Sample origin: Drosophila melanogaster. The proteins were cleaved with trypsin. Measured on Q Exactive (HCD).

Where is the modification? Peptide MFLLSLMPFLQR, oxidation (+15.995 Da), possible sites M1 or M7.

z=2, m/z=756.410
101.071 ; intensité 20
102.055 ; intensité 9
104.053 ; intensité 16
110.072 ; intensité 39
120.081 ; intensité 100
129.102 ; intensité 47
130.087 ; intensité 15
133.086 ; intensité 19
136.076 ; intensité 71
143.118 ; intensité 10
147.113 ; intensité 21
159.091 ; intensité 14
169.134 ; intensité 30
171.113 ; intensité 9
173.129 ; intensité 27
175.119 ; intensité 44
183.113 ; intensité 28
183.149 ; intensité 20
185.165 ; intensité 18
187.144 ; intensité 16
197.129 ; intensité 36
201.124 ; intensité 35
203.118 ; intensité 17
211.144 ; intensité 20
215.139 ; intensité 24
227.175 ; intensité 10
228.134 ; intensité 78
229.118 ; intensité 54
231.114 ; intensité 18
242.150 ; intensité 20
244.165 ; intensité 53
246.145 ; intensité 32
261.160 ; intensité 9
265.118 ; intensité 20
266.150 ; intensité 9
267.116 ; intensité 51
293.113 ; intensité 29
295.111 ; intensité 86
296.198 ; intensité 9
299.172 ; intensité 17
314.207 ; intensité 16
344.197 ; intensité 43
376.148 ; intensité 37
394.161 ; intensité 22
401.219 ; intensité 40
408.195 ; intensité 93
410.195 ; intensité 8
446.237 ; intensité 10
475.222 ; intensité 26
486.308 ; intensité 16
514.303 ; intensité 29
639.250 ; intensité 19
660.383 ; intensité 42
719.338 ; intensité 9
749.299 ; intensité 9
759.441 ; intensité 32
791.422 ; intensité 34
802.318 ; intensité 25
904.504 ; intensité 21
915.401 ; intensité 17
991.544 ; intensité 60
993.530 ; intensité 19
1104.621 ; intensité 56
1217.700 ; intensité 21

The answer is M1, corresponding to M(+15.99)FLLSLMPFLQR. Compatible with b2+ at 295.111, b3+ at 408.195 and y8+ at 991.544: M1. Not compatible: M7.

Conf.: high, 99%
Fragment matches: 101.071 (Imm-Q); 104.053 (Imm-M); 120.081 (Imm-F); 175.119 (y1+); 231.114 (b2-CH4SO+); 267.116 (a2+); 295.111 (b2+); 296.198 (LLS-H2O internal); 314.207 (LLS internal); 344.197 (b3-CH4SO+); 408.195 (b3+); 660.383 (y5+); 791.422 (y6+); 904.504 (y7+); 991.544 (y8+); 1104.621 (y9+); 1217.700 (y10+)